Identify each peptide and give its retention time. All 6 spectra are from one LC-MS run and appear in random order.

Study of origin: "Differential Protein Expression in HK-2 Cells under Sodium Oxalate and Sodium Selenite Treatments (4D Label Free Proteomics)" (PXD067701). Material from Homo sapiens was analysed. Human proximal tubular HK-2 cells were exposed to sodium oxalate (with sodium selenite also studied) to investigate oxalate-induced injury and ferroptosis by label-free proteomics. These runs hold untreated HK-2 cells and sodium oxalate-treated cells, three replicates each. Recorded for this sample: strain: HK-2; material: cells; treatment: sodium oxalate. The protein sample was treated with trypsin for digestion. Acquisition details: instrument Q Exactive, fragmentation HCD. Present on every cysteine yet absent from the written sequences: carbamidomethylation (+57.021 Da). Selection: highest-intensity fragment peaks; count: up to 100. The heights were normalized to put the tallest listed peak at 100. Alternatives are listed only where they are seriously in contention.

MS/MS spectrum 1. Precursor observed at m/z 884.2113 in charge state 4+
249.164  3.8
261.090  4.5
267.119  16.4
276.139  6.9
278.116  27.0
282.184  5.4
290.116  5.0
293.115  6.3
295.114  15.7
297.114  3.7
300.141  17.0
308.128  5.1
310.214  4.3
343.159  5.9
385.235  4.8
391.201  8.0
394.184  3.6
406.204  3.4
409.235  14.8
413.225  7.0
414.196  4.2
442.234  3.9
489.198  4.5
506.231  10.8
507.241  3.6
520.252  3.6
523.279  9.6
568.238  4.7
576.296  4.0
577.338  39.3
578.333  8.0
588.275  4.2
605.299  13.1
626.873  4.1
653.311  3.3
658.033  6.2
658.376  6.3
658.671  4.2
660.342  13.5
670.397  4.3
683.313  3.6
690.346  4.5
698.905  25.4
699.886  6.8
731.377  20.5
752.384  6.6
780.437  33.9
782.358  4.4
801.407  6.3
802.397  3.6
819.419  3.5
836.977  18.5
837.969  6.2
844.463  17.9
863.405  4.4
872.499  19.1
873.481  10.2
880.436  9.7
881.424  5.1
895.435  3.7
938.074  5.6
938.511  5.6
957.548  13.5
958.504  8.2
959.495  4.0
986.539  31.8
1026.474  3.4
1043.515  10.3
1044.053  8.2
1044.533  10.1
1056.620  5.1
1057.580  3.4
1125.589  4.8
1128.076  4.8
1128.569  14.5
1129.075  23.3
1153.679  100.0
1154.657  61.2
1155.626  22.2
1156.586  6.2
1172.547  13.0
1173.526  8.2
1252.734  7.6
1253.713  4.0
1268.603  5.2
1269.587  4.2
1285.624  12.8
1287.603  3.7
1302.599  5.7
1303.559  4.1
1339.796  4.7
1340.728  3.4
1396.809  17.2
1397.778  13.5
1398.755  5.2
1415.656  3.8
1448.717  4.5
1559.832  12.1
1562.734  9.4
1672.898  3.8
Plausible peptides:
  YNLDVFQYELYNPMALYGSVPVLLAHNPHR (99%)
Peaks accounted for:
| m/z | ion |
|---|---|
| 1153.679 | y(10) |
| 577.338 | y(10)^2 |
| 780.437 | y(14)^2 |
| 986.539 | y(18)^2 |
| 278.116 | b(2) |
| 698.905 | y(13)^2 |
| 731.377 | y(6) |
| 872.499 | y(16)^2 |
| 836.977 | y(15)^2 |
| 844.463 | y(7) |
| 1396.809 | y(13) |
| 300.141 | internal PMA |
| 409.235 | y(3) |
| 660.342 | y(5) |
| 957.548 | y(8) |
| 605.299 | b(5) |
| 1172.547 | b(9) |
| 1285.624 | b(10) |
| 506.231 | b(4) |
| 880.436 | b(7) |
| 523.279 | y(4) |
| 1562.734 | b(12) |
| 391.201 | b(3) |
| 1252.734 | y(11) |
| 413.225 | internal PMAL |
| 276.139 | internal FQ |
| 293.115 | internal YE |
| 658.033 | y(18)^3 |
| 1268.603 | b(10)-NH3 |
| 308.128 | internal YGS |
| 1056.620 | y(9) |
| 290.116 | internal YGS-H2O |
| 385.235 | y(10)^3 |
| 489.198 | b(4)-NH3 |
| 261.090 | b(2)-NH3 |
| 863.405 | b(7)-NH3 |
| 670.397 | y(12)^2 |
| 310.214 | internal PVL |
| 588.275 | b(5)-NH3 |
| 626.873 | y(11)^2 |
| 576.296 | internal PMALY |
| 442.234 | internal NLDV |
| 406.204 | internal YEL |
| 1026.474 | b(8)-NH3 |
Eluted at 140.5 min

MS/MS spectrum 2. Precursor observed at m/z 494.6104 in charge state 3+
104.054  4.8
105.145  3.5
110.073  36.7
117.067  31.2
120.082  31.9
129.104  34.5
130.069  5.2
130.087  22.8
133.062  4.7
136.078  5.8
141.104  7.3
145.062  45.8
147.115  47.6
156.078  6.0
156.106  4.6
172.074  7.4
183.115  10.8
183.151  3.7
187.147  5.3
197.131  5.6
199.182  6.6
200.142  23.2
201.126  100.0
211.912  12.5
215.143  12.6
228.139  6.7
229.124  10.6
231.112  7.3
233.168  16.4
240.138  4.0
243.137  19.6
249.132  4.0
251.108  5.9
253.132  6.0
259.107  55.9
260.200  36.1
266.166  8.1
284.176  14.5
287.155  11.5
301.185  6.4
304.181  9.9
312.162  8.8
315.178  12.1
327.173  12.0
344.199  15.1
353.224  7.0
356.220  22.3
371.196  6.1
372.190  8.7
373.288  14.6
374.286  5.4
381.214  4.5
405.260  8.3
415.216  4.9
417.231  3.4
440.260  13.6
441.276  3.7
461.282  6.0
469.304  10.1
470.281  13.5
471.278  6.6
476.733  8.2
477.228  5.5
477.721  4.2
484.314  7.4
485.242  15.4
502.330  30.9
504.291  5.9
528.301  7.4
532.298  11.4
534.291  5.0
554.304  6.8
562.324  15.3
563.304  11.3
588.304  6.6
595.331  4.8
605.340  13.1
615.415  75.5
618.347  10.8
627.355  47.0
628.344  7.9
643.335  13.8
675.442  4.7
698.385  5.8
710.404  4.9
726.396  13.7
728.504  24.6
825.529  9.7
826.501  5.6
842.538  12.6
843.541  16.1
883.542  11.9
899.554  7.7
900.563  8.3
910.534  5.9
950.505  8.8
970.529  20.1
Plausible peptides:
  DLFRPPIDLMHK (99%)
Peaks accounted for:
| m/z | ion |
|---|---|
| 201.126 | a(2) |
| 147.115 | y(1) |
| 627.355 | y(10)^2 |
| 110.073 | immonium H |
| 129.104 | y(1)-H2O |
| 120.082 | immonium F |
| 130.087 | y(1)-NH3 |
| 284.176 | y(2) |
| 643.335 | y(5) |
| 726.396 | b(6) |
| 315.178 | b(5)^2 |
| 532.298 | b(4) |
| 618.347 | y(10)-H2O^2 |
| 229.124 | b(2) |
| 950.505 | y(8) |
| 266.166 | y(2)-H2O |
| 528.301 | y(4) |
| 534.291 | b(9)^2 |
| 415.216 | y(3) |
| 104.054 | immonium M |
Eluted at 75.1 min

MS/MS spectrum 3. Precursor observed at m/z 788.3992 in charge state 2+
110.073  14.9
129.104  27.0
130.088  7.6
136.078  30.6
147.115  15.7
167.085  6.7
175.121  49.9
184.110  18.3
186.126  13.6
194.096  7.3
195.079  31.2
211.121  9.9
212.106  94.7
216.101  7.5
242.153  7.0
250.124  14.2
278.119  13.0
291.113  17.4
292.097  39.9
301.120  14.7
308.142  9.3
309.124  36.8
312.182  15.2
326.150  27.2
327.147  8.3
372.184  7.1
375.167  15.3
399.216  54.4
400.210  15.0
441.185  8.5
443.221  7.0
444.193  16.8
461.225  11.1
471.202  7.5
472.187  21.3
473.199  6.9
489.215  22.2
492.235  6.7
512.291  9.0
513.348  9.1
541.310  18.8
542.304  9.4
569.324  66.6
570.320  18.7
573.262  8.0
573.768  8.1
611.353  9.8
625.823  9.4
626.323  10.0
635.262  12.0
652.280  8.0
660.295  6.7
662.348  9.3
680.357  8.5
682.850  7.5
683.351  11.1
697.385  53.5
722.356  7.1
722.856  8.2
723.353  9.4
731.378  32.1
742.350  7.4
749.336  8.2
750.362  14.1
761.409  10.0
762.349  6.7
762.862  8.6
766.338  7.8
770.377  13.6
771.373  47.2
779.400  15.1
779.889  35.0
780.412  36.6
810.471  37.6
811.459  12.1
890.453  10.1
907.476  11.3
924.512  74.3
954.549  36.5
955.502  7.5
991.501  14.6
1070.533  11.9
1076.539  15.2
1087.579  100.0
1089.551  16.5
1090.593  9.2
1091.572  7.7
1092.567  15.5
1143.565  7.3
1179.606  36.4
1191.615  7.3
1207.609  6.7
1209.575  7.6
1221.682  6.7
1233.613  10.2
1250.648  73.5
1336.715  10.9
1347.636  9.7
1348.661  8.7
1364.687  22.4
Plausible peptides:
  NPNYYNLQGISHR (99%)
Peaks accounted for:
| m/z | ion |
|---|---|
| 1087.579 | y(9) |
| 212.106 | b(2) |
| 924.512 | y(8) |
| 1250.648 | y(10) |
| 569.324 | y(5) |
| 399.216 | y(3) |
| 697.385 | y(6) |
| 175.121 | y(1) |
| 810.471 | y(7) |
| 309.124 | b(3)-NH3 |
| 779.889 | p-NH3^2 |
| 731.378 | y(12)^2 |
| 195.079 | b(2)-NH3 |
| 136.078 | immonium Y |
| 326.150 | b(3) |
| 1364.687 | y(11) |
| 489.215 | b(4) |
| 472.187 | b(4)-NH3 |
| 184.110 | a(2) |
| 312.182 | y(2) |
| 779.400 | p-H2O^2 |
| 110.073 | immonium H |
| 250.124 | internal NY-CO |
| 278.119 | internal NY |
| 635.262 | b(5)-NH3 |
| 907.476 | y(8)-NH3 |
| 683.351 | y(11)^2 13C |
| 1233.613 | y(10)-NH3 |
| 626.323 | y(10)^2 13C |
| 625.823 | y(10)^2 |
| 723.353 | y(12)-NH3^2 13C |
| 308.142 | b(3)-H2O |
| 441.185 | internal NYY |
| 680.357 | y(6)-NH3 |
| 722.856 | y(12)-NH3^2 |
| 652.280 | b(5) |
| 682.850 | y(11)^2 |
| 471.202 | b(4)-H2O |
| 194.096 | b(2)-H2O |
| 242.153 | internal LQ |
Eluted at 23.1 min

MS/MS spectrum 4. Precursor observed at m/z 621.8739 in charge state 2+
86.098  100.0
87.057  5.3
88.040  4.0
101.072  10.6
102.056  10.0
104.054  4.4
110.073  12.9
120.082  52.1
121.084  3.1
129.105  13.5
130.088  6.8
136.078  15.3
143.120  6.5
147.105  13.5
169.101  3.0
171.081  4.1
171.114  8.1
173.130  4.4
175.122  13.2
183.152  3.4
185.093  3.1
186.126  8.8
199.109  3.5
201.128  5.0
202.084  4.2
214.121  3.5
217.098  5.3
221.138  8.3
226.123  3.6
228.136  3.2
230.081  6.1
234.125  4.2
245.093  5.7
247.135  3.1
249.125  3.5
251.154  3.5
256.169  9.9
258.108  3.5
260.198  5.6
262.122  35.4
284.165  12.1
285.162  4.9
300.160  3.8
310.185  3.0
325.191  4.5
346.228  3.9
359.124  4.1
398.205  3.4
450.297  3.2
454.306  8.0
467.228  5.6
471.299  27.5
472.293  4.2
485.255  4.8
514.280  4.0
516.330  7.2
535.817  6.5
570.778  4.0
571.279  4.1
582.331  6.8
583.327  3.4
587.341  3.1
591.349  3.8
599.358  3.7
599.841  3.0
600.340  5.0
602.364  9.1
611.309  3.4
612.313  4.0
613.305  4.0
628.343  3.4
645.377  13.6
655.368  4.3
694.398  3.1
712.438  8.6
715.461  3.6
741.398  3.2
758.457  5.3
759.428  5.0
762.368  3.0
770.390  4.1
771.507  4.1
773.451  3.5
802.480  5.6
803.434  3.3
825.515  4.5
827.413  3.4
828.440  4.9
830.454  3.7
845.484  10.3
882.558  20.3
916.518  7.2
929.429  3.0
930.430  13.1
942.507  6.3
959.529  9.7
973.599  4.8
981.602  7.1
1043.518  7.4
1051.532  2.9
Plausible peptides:
  FNVGLIQPGAVK (99%)
Peaks accounted for:
| m/z | ion |
|---|---|
| 86.098 | immonium L/I |
| 120.082 | immonium F |
| 262.122 | b(2) |
| 471.299 | y(5) |
| 882.558 | y(9) |
| 129.105 | y(1)-H2O |
| 101.072 | immonium Q |
| 712.438 | y(7) |
| 981.602 | y(10) |
| 130.088 | y(1)-NH3 |
| 582.331 | y(6)-NH3 |
| 245.093 | b(2)-NH3 |
| 87.057 | immonium N |
| 825.515 | y(8) |
| 325.191 | internal PGAV |
| 234.125 | a(2) |
| 514.280 | b(5)-NH3 |
| 599.358 | y(6) |
| 226.123 | internal PGA |
| 228.136 | internal GAV |
| 121.084 | immonium F 13C |
Eluted at 65.1 min

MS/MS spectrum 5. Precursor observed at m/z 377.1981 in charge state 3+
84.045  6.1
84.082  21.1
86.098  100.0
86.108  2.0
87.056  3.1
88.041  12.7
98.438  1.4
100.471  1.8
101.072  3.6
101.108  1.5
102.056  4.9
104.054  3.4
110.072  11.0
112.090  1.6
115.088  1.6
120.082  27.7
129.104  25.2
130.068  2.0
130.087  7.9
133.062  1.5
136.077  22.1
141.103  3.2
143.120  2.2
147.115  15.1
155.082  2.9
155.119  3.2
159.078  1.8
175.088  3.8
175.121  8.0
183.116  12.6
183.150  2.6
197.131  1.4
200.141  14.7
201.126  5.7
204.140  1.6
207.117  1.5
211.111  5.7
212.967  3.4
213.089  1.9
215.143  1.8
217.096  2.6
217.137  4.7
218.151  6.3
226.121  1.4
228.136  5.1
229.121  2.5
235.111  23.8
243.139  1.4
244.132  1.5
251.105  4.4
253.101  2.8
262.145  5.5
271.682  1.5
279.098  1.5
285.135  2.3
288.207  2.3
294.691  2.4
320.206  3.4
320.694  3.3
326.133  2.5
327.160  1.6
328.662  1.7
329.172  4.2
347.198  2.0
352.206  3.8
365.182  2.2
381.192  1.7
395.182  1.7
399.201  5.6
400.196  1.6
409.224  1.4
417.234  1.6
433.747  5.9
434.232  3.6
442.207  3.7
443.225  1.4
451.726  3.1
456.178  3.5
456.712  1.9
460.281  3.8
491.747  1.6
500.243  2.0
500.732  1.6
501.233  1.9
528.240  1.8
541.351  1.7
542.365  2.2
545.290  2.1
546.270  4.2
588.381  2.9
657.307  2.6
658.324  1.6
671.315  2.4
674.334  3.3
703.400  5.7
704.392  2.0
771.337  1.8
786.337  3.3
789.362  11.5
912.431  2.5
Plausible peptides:
  LNLDQFHDK (99%)
Peaks accounted for:
| m/z | ion |
|---|---|
| 86.098 | immonium L/I |
| 120.082 | immonium F |
| 129.104 | y(1)-H2O |
| 84.082 | immonium K-NH3 |
| 147.115 | y(1) |
| 200.141 | a(2) |
| 88.041 | immonium D |
| 789.362 | y(6) |
| 110.072 | immonium H |
| 130.087 | y(1)-NH3 |
| 84.045 | immonium Q-NH3 |
| 211.111 | b(2)-NH3 |
| 201.126 | internal LD-CO |
| 399.201 | y(3) |
| 262.145 | y(2) |
| 228.136 | b(2) |
| 546.270 | y(4) |
| 101.072 | immonium Q |
| 674.334 | y(5) |
| 87.056 | immonium N |
| 451.726 | y(7)^2 |
| 657.307 | y(5)-NH3 |
| 229.121 | internal LD |
| 285.135 | internal FH |
| 500.243 | y(8)-NH3^2 |
| 771.337 | y(6)-H2O |
| 381.192 | y(3)-H2O |
| 395.182 | y(6)^2 |
| 328.662 | y(5)-H2O^2 |
| 101.108 | immonium K |
| 244.132 | y(2)-H2O |
Eluted at 22.2 min

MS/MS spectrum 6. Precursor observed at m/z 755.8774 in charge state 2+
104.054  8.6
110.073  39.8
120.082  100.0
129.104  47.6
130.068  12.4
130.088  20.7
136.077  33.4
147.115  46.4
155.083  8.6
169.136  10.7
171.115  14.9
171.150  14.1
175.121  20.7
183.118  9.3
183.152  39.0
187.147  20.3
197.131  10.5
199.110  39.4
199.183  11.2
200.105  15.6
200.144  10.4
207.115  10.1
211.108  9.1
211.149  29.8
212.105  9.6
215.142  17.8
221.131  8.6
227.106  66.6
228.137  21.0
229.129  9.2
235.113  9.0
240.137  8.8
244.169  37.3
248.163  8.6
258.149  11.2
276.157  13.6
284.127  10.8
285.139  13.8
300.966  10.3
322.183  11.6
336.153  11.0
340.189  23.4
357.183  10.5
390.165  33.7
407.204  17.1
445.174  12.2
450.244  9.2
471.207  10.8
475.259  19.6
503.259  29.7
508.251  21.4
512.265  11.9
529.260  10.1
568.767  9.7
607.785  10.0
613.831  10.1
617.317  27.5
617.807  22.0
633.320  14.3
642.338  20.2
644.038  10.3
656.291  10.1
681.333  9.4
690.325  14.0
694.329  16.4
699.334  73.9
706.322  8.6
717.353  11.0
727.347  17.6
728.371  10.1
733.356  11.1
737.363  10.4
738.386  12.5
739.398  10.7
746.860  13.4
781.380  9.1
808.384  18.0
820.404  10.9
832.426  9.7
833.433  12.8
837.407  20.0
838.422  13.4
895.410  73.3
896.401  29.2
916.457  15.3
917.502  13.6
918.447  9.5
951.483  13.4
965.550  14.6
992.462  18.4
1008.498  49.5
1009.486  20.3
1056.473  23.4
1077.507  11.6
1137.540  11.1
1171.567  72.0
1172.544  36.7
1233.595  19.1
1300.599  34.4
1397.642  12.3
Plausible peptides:
  LPEYLSNWTMEK (99%)
Peaks accounted for:
| m/z | ion |
|---|---|
| 699.334 | y(11)^2 |
| 895.410 | y(7) |
| 1171.567 | y(9) |
| 1008.498 | y(8) |
| 129.104 | y(1)-H2O |
| 147.115 | y(1) |
| 183.152 | a(2) |
| 1300.599 | y(10) |
| 390.165 | y(3)-NH3 |
| 136.077 | immonium Y |
| 211.149 | b(2) |
| 503.259 | b(4) |
| 340.189 | b(3) |
| 508.251 | y(4) |
| 130.088 | y(1)-NH3 |
| 475.259 | a(4) |
| 808.384 | y(6) |
| 407.204 | y(3) |
| 694.329 | y(5) |
| 690.325 | y(11)-H2O^2 |
| 276.157 | y(2) |
| 746.860 | p-H2O^2 |
| 1397.642 | y(11) |
| 322.183 | b(3)-H2O |
| 258.149 | y(2)-H2O |
| 104.054 | immonium M |
Eluted at 75.0 min